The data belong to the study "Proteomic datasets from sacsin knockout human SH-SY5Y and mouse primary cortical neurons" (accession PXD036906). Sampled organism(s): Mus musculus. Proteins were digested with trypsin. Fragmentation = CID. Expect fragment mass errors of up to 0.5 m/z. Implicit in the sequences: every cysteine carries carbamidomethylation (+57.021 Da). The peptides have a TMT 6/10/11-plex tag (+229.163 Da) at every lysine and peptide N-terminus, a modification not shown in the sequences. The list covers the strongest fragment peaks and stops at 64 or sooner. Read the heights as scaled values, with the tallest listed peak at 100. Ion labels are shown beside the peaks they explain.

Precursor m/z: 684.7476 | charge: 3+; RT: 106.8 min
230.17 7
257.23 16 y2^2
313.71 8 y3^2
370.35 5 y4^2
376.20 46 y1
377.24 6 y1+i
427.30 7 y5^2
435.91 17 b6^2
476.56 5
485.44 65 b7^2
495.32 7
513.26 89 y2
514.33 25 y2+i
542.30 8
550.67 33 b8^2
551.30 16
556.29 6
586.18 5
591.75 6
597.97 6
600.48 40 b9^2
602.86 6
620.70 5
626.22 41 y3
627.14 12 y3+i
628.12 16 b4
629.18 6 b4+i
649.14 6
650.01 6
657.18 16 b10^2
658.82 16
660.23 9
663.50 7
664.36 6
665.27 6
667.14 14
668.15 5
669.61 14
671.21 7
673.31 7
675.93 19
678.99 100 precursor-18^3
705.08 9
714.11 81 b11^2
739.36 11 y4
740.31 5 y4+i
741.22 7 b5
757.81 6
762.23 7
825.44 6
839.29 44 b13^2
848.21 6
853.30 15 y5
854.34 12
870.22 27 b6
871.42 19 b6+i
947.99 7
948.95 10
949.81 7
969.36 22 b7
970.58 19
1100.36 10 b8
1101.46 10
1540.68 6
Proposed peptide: EVGLLEVMVNLLHK
Match confidence: 99%
Other possibilities: -
Modified residues: only the fixed ones | Molecular formula: C88[13C]8H164N20[15N]2O24S | Mass error: -0.4 ppm | Intensity explained: 72% | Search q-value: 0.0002 | Protein match: WD repeat and FYVE domain-containing protein 3 (Wdfy3, Q6VNB8) | Neutral mass: 2051.221 Da | Order taken from the database: E1-L4